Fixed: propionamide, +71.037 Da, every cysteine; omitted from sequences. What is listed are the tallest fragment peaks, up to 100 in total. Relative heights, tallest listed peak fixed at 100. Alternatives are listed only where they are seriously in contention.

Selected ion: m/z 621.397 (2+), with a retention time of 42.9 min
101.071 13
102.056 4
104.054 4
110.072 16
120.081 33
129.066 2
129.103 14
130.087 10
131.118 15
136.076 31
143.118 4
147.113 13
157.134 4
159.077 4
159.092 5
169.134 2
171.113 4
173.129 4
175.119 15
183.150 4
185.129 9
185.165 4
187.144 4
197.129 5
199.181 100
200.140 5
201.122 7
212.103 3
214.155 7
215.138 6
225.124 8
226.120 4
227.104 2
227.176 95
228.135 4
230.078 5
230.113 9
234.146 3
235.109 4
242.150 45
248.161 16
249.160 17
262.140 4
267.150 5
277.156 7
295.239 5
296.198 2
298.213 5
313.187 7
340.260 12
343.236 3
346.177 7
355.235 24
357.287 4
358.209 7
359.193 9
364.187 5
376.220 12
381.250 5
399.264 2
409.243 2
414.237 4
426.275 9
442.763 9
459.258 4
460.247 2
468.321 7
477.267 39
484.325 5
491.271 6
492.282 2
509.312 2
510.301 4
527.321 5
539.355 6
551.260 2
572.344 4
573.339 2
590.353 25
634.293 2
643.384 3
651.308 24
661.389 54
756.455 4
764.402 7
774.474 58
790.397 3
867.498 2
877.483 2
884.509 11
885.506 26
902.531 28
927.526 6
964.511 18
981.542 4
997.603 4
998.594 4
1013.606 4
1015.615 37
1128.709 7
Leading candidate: ILLQLALTQTK [99%]
Modifications: none; Share of listed intensity explained: 67%; Cleavages seen: 10 of 10; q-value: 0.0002; Order not fixed by the main ion series: none
Annotation:
y1 147.113
y2 248.161
y3 376.220
y4 477.267
y5 590.353
y6 661.389
y7 774.474
y8 902.531
y9 1015.615
y10 1128.709
b2 227.176
b3 340.260
b4 468.321
y1-H2O 129.103
y1-NH3 130.087
y3-H2O 358.209
y3-NH3 359.193
y4-H2O 459.258
y5-H2O 572.344
y6-H2O 643.384
y8-NH3 885.506
y8-H2O++ 442.763
y9-H2O 997.603
y9-NH3 998.594
a2 199.181
int LA-CO 157.134
int LA 185.129
int LT-CO 187.144
int LT-H2O 197.129
int TQ-H2O 212.103
int LQ-CO 214.155
int LT 215.138
int TQ 230.113
int LQ 242.150
int LAL 298.213
int QLA 313.187
int LLQ 355.235
int LALT 399.264
int ALTQ 414.237
int LQLA 426.275
immonium Q 101.071
Further peaks fit a co-eluting peptide: YLSLLPYTDR, 2+, precursor 620.83. Ions: y1 175.119, b2 277.156, b3 364.187, y5 651.308, y7 877.483, y8 964.511

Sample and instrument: Cleavage enzyme: trypsin. MS instrument: Q Exactive.